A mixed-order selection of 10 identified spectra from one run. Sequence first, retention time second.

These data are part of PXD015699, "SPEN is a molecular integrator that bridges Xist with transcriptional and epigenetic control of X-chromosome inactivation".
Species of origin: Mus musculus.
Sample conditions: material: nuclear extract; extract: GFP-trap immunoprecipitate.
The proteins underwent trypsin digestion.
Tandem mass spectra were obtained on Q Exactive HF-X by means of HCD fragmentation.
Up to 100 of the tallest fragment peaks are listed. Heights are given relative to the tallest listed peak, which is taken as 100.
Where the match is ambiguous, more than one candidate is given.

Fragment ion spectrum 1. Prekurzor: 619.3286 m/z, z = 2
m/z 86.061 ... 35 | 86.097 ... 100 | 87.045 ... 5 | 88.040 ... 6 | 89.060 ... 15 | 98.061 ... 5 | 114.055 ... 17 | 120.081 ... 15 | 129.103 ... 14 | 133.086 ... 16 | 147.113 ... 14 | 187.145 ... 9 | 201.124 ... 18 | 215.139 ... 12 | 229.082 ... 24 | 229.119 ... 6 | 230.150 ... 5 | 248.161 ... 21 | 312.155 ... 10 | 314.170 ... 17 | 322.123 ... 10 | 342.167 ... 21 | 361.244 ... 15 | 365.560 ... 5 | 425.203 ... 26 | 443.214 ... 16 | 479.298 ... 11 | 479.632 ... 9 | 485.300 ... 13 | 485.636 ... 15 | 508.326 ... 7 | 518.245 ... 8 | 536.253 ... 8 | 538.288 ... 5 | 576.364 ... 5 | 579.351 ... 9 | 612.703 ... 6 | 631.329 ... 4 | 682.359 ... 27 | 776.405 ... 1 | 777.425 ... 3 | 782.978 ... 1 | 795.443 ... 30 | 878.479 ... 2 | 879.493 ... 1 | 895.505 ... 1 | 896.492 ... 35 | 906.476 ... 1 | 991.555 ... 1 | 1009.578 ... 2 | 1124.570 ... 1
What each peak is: y_1 +K at 147.113 | y_2 +T at 248.161 | y_3 +L at 361.244 | y_5 +AF at 579.351 | y_6 +C at 682.359 | y_7 +L at 795.443 | y_8 +T at 896.492 | y_9 +L at 1009.578 | b_1 +(+42.01)-A at 114.055 | b_2 +D at 229.082 | b_3 +L at 342.167 | b_4 +T at 443.214 | y_1-H2O at 129.103 | y_2-H2O at 230.150 | y_8-H2O at 878.479 | b_4-H2O at 425.203 | b_5-H2O at 538.288 | a_1 at 86.061 | a_3 at 314.170 | LT-CO internal at 187.145 | DL-CO internal at 201.124 | LT internal at 215.139 | DL internal at 229.119 | CAF internal at 322.123 | L/I immonium at 86.097 | D immonium at 88.040 | F immonium at 120.081
Proposed peptides: {"(+42.01)-ADLTLCAFLTK": "firm"}
Recorded at 106.2 min

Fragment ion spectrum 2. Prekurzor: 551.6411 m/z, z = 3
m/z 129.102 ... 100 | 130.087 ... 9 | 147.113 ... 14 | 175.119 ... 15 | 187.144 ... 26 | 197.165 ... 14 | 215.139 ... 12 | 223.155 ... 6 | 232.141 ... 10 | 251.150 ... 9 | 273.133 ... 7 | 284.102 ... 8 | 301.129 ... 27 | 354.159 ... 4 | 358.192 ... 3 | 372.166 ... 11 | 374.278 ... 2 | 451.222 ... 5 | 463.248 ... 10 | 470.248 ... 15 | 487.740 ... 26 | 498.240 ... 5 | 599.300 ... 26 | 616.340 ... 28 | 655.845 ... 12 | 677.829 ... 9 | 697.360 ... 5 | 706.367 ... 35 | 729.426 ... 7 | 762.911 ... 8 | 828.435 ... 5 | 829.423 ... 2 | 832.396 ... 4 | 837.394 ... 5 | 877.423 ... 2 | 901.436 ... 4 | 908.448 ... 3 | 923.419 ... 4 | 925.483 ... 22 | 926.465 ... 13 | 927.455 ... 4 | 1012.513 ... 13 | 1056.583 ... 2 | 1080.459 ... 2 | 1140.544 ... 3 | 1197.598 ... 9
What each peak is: y_1 +R at 175.119 | y_4 +GHT at 470.248 | y_7 +TEK at 828.435 | y_8 +P at 925.483 | y_8++ at 463.248 | y_9 +S at 1012.513 | y_11 +GQ at 1197.598 | y_11++ at 599.300 | y_12++ +I at 655.845 | y_13++ +T at 706.367 | y_14++ +I at 762.911 | y_13-H2O++ at 697.360
Proposed peptides: {"KITIGQSPTEKGHTR": "firm"}
Recorded at 20.6 min

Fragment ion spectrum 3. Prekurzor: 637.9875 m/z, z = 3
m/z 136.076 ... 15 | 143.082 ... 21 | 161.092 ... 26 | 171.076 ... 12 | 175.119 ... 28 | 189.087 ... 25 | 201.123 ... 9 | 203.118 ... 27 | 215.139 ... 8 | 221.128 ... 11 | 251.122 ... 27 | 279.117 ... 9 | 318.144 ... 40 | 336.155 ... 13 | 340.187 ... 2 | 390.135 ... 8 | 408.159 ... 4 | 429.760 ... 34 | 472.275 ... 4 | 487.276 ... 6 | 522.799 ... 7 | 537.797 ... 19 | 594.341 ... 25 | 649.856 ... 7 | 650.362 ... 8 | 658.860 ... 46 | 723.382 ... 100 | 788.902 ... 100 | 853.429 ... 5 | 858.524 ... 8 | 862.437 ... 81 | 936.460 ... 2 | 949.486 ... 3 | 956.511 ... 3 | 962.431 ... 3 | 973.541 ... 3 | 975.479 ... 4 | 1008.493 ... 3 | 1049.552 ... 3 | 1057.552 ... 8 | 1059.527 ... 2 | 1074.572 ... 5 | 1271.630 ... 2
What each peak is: y_1 +R at 175.119 | y_7++ at 429.760 | y_8 +D at 973.541 | y_8++ at 487.276 | y_9++ +T at 537.797 | y_10++ +L at 594.341 | y_11++ +E at 658.860 | y_12++ +E at 723.382 | y_13++ +M at 788.902 | y_14++ +F at 862.437 | b_2 +ST at 189.087 | b_3 +F at 336.155 | y_8-NH3 at 956.511 | y_9-NH3 at 1057.552 | y_11-H2O++ at 649.856 | y_14-H2O++ at 853.429 | b_2-H2O at 171.076 | b_3-H2O at 318.144 | a_2 at 161.092 | LT internal at 215.139 | FM-CO internal at 251.122 | FM internal at 279.117 | MEE internal at 390.135 | FME internal at 408.159 | y_11-H2O++ M+1 at 650.362
Proposed peptides: {"STFMEELTDTAEIIRR": "firm"}
Recorded at 78.8 min

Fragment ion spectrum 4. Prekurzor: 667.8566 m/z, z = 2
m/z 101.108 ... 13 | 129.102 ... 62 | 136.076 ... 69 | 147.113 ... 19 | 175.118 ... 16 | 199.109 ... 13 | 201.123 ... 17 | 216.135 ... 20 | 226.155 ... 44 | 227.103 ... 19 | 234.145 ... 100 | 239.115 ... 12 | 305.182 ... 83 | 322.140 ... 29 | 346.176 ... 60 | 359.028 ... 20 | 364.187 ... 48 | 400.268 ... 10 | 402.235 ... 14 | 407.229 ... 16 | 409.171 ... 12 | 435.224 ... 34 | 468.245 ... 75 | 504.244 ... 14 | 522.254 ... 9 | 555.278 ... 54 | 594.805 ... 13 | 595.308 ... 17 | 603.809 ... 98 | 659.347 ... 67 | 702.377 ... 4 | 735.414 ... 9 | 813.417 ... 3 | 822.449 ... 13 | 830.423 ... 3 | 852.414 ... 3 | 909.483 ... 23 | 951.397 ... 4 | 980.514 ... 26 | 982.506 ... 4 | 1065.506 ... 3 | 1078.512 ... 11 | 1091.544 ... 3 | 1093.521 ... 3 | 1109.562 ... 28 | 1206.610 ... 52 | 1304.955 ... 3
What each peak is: y_1 +K at 147.113 | y_3 +PR at 400.268 | y_6 +FST at 735.414 | y_7 +S at 822.449 | y_8 +S at 909.483 | y_9 +A at 980.514 | y_10 +E at 1109.562 | y_10++ at 555.278 | y_11 +P at 1206.610 | y_11++ at 603.809 | b_2 +KP at 226.155 | b_11++ at 594.805 | y_1-H2O at 129.102 | y_10-H2O at 1091.544 | a_1 at 101.108 | p-NH3++ at 659.347 | SSF internal at 322.140 | SSFS internal at 409.171 | b_11++ M+1 at 595.308
Proposed peptides: {"KPEASSFSTPRK": "firm"}
Recorded at 20.3 min

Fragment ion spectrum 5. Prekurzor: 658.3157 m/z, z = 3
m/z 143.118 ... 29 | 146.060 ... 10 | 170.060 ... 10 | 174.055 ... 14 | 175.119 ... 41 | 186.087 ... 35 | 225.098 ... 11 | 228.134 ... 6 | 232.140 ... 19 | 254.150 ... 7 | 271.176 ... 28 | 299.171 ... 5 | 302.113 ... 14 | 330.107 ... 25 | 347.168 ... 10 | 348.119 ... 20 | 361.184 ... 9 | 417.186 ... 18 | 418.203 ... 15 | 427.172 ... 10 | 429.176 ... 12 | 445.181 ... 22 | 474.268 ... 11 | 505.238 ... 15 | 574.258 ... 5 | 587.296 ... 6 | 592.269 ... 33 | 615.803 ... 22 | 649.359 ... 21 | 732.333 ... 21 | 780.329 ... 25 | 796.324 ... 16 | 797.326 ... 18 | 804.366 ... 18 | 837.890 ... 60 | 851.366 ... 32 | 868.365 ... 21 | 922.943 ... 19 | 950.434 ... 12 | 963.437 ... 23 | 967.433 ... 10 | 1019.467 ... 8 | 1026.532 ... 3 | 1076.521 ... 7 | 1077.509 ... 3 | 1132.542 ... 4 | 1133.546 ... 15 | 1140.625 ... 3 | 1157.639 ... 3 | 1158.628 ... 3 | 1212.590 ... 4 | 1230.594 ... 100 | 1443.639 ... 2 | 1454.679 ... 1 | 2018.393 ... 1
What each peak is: y_1 +R at 175.119 | y_2 +G at 232.140 | y_3 +E at 361.184 | y_4 +I at 474.268 | y_9 at 963.437 | y_10 +L at 1076.521 | y_11 +G at 1133.546 | y_12 +P at 1230.594 | y_12++ at 615.803 | y_14 +SH at 1454.679 | y_16++ +GY at 837.890 | y_18++ +GL at 922.943 | b_3 +GAG at 186.087 | b_4 +L at 299.171 | y_12-H2O at 1212.590 | a_4 at 271.176 | SH internal at 225.098 | GLG internal at 228.134 | GYSH internal at 445.181
Proposed peptides: {"GAGLGYSHPGLGSSEEIEGR": "firm"}
Recorded at 43.7 min

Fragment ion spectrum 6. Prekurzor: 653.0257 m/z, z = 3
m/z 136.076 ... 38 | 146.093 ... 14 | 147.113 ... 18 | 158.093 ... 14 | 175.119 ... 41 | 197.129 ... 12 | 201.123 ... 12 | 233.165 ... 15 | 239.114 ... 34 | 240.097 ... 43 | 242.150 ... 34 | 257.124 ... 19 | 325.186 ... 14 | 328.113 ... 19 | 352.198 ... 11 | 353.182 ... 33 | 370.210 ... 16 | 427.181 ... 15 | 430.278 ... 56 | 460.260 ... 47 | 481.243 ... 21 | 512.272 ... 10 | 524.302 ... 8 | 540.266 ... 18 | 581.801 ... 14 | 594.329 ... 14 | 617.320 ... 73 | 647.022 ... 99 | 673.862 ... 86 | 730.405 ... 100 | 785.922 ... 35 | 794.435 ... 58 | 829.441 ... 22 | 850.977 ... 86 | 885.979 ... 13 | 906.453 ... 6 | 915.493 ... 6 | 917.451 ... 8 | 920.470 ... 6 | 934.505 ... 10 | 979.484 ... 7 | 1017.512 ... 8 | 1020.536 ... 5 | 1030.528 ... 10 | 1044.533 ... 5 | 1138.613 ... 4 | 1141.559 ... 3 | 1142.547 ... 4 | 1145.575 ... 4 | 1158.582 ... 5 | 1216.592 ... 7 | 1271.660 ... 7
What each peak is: y_1 +R at 175.119 | y_4 +VGV at 430.278 | y_8++ at 460.260 | y_10++ +QD at 581.801 | y_11++ +A at 617.320 | y_12++ +L at 673.862 | y_13++ +L at 730.405 | y_14++ +Q at 794.435 | y_15++ +L at 850.977 | b_2 +QQ at 257.124 | b_3 +L at 370.210 | y_1-NH3 at 158.093 | y_9-NH3 at 1017.512 | y_10-NH3 at 1145.575 | y_14-NH3++ at 785.922 | b_2-H2O at 239.114 | b_2-NH3 at 240.097 | b_3-H2O at 352.198 | b_3-NH3 at 353.182 | b_4-NH3 at 481.243 | b_5-NH3 at 594.329 | p-H2O+++ at 647.022 | QL internal at 242.150
Proposed peptides: {"QQLQLLAQDAFRDVGVR": "firm"}
Recorded at 71.3 min

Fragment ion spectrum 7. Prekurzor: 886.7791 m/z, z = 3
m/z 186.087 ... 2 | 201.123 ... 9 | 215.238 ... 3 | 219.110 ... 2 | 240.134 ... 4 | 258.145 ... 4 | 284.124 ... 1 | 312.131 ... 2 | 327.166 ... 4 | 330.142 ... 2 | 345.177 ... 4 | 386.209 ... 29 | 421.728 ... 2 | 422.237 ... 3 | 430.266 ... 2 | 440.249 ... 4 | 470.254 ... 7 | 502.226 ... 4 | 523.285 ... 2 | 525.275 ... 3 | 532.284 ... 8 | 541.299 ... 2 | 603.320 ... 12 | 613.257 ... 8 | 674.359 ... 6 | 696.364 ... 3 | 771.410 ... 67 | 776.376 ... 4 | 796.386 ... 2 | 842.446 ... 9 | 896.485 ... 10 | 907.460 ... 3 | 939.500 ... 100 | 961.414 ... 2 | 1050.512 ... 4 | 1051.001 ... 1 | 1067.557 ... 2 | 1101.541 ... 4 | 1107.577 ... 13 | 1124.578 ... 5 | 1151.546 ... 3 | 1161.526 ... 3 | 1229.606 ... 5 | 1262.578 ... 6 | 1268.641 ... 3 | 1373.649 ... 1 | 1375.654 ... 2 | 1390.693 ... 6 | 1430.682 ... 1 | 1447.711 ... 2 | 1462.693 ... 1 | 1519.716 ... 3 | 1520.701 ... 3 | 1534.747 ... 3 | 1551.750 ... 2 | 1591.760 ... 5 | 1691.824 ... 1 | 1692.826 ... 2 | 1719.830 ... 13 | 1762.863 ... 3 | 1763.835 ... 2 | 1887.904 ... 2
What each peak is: y_5 at 532.284 | y_6 +A at 603.320 | y_7 +A at 674.359 | y_8 +P at 771.410 | y_8++ at 386.209 | y_9 +A at 842.446 | y_9++ at 421.728 | y_10 +P at 939.500 | y_10++ at 470.254 | y_11 +Q at 1067.557 | y_12 +G at 1124.578 | y_14 +GS at 1268.641 | y_17 +PGE at 1551.750 | y_17++ at 776.376 | y_22++ at 1050.512 | y_26++ at 1229.606 | b_2 +SL at 201.123 | b_3 +G at 258.145 | b_4 +S at 345.177 | b_9 at 896.485 | b_11 +PN at 1107.577 | b_14 +PGE at 1390.693 | b_15 +G at 1447.711 | b_16 +S at 1534.747 | b_17 +G at 1591.760 | b_17++ at 796.386 | b_18 +Q at 1719.830 | b_20 +PA at 1887.904 | y_11-H2O++ at 525.275 | b_3-H2O at 240.134 | b_4-H2O at 327.166 | b_5-H2O at 440.249 | b_6-H2O at 541.299 | b_15-NH3 at 1430.682 | a_18 at 1691.824 | GQ internal at 186.087 | PGE internal at 284.124 | GSGQ internal at 330.142 | a_18 M+1 at 1692.826
Proposed peptides: {"SLGSLTSLHPNPGEGSGQPAPAAGTQAR": "firm"}
Recorded at 48.7 min

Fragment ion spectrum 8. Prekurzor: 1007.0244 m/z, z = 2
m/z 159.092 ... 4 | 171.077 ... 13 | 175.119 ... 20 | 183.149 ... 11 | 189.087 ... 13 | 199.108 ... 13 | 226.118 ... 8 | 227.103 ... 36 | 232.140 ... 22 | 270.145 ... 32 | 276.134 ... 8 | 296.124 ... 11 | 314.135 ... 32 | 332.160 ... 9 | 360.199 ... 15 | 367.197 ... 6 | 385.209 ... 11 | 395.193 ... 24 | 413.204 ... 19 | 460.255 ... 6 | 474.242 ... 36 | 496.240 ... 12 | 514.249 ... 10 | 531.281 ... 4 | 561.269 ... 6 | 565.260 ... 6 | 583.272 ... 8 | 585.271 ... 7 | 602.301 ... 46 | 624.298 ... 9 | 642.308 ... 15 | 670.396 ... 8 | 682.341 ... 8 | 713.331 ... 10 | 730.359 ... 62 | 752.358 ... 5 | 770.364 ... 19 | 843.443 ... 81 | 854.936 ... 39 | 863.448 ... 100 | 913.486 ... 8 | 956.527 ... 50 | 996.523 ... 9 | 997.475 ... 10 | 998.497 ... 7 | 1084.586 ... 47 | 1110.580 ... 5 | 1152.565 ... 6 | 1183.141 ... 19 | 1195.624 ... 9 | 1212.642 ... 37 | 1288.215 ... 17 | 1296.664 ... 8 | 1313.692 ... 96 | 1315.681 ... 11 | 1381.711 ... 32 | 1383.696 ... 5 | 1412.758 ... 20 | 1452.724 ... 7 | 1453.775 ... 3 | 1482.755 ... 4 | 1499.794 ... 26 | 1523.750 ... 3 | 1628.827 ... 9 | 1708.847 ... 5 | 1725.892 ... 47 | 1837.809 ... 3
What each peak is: y_1 +R at 175.119 | y_2 +G at 232.140 | y_3 +Q at 360.199 | y_4 +N at 474.242 | y_5 +Q at 602.301 | y_6 +Q at 730.359 | y_7 +L at 843.443 | y_8 +I at 956.527 | y_9 +Q at 1084.586 | y_10 +Q at 1212.642 | y_11 +T at 1313.692 | y_12 +V at 1412.758 | y_13 +S at 1499.794 | y_14 +E at 1628.827 | y_15 +P at 1725.892 | y_15++ at 863.448 | b_2 +ST at 189.087 | b_4 +VP at 385.209 | b_5 +E at 514.249 | y_5-NH3 at 585.271 | y_6-NH3 at 713.331 | y_10-NH3 at 1195.624 | y_11-NH3 at 1296.664 | y_13-NH3 at 1482.755 | y_15-NH3 at 1708.847 | y_15-NH3++ at 854.936 | b_2-H2O at 171.077 | b_3-H2O at 270.145 | b_4-H2O at 367.197 | b_5-H2O at 496.240 | b_6-H2O at 583.272 | b_7-H2O at 682.341 | PE-CO internal at 199.108 | PE internal at 227.103 | PES-H2O internal at 296.124 | PES internal at 314.135 | VPES internal at 413.204 | PESVTQ internal at 642.308
Proposed peptides: {"STVPESVTQQILQQNQGR": "firm"}
Recorded at 60.6 min

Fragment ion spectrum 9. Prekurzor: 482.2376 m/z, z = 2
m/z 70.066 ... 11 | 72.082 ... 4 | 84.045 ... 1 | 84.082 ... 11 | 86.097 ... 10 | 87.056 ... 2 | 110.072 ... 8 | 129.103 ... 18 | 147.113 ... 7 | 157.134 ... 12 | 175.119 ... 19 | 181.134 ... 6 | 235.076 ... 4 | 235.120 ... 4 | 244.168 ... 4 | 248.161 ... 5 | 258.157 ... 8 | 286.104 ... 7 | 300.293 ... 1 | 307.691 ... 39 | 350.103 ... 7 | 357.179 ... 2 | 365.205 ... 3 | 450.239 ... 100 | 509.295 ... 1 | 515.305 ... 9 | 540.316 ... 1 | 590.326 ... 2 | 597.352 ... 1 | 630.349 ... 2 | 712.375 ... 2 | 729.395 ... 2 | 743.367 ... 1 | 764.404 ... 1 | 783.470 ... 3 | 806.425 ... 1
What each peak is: y_1 +R at 175.119 | y_4 +PSR at 515.305 | y_4++ at 258.157 | y_5++ +V at 307.691 | y_6 +D at 729.395 | y_6++ at 365.205 | b_2 +SM(+15.99) at 235.076 | b_3 +D at 350.103 | y_5-NH3 at 597.352 | y_6-NH3 at 712.375 | b_3-CH4SO at 286.104 | p-CH4SO++ at 450.239 | P immonium at 70.066 | V immonium at 72.082
Proposed peptides: {"SM(+15.99)DVPSRR": "firm"}
Recorded at 16.9 min

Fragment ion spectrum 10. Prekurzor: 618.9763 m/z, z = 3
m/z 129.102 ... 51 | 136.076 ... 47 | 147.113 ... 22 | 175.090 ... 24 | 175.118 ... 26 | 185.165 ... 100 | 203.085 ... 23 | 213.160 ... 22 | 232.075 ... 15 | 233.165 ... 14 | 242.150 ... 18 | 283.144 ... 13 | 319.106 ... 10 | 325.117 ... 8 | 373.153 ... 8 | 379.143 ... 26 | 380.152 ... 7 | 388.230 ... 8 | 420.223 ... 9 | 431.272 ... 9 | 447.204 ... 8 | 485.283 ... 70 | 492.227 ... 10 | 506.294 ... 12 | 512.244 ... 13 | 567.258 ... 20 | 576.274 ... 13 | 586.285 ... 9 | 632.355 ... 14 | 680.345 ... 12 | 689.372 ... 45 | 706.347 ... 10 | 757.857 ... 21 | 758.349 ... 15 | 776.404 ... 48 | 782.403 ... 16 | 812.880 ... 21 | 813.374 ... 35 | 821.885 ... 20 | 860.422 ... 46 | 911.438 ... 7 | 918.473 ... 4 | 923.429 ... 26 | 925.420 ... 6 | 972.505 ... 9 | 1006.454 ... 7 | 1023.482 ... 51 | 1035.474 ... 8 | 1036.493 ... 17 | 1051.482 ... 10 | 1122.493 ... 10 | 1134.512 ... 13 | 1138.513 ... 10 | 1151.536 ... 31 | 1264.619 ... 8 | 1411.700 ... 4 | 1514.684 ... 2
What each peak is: y_1 +K at 147.113 | y_3 +QR at 431.272 | y_7 at 860.422 | y_8 +Y at 1023.482 | y_8++ at 512.244 | y_9 +Q at 1151.536 | y_9++ at 576.274 | y_10 +I at 1264.619 | y_11 +F at 1411.700 | y_11++ at 706.347 | y_12 +C at 1514.684 | y_12++ at 757.857 | y_13++ +Q at 821.885 | b_2 +VI at 213.160 | y_1-H2O at 129.102 | y_8-NH3 at 1006.454 | y_9-NH3 at 1134.512 | y_13-H2O++ at 812.880 | y_13-NH3++ at 813.374 | a_2 at 185.165 | QC internal at 232.075 | IQ internal at 242.150 | QCF internal at 379.143 | IQCF internal at 492.227 | Y immonium at 136.076
Proposed peptides: {"VIQCFIQYGNEEQRK": "firm"}
Recorded at 50.0 min